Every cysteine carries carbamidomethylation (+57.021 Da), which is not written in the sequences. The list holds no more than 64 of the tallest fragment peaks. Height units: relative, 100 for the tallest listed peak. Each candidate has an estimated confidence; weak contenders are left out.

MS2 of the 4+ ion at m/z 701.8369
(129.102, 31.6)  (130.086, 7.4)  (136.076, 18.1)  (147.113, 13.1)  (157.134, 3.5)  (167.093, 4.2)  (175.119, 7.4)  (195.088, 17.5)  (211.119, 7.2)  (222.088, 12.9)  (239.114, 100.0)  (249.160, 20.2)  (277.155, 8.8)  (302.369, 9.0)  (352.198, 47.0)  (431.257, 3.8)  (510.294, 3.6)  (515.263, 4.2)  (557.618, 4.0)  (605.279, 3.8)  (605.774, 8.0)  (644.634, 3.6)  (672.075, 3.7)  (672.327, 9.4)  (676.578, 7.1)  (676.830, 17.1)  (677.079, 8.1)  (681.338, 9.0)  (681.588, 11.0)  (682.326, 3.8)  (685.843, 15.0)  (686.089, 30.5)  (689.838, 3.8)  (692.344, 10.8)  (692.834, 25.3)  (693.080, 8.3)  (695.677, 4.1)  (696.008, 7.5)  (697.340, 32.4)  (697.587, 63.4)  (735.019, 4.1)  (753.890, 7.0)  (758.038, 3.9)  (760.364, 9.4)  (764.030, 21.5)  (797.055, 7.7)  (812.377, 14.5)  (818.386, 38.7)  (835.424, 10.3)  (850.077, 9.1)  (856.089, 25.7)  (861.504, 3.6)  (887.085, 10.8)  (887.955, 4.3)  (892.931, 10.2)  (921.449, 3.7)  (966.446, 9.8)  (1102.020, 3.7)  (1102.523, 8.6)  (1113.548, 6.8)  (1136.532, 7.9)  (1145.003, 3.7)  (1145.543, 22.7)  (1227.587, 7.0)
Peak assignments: 129.102 -> y1-18, 130.086 -> y1-17, 136.076 -> Y immonium, 147.113 -> y1, 211.119 -> a2, 239.114 -> b2, 249.160 -> internal-IY-28, 277.155 -> internal-IY, 352.198 -> b3, 431.257 -> y7^2+, 510.294 -> y9^2+, 515.263 -> b4, 644.634 -> y16^3+, 676.578 -> y23^4+, 676.830 -> y23^4+ iso1, 677.079 -> y23^4+ iso2, 682.326 -> y17^3+, 685.843 -> prec-64^4+, 686.089 -> prec-64^4+ iso1, 689.838 -> y12^2+, 697.340 -> prec-18^4+, 697.587 -> prec-17^4+, 735.019 -> y19^3+, 753.890 -> y13^2+, 760.364 -> b7, 764.030 -> y20^3+, 818.386 -> y21^3+, 835.424 -> y14^2+, 861.504 -> y7, 892.931 -> y15^2+, 966.446 -> y16^2+, 1102.020 -> y19^2+, 1102.523 -> y19^2+ iso1, 1113.548 -> y20-64^2+, 1136.532 -> y20-18^2+, 1145.543 -> y20^2+
Assignment: THIYSGTLM(ox)DYKDDEGTSEEKKIK
Match probability: 99%
Mods: oxidation on M9
Molecular formula: C120H190N30O45S
Calculated mass: 2803.3222 Da
Mass error: -1.3 ppm
Protein match: Tyrosine-protein kinase JAK1 (JAK1, P23458)
Location: 595-618
Taxon: Homo sapiens
Measured neutral mass: 2803.318 Da
Order not fixed by the main ion series: G6-T7, D13-E15, G16-T17, S18-I23

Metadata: The sample was taken from Homo sapiens. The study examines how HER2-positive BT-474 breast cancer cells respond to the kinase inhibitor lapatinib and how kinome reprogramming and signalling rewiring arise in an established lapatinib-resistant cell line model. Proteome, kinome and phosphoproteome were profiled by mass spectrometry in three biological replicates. Experimental condition: material: cultured breast cancer cells. Enzyme: trypsin. Fragmentation method: HCD.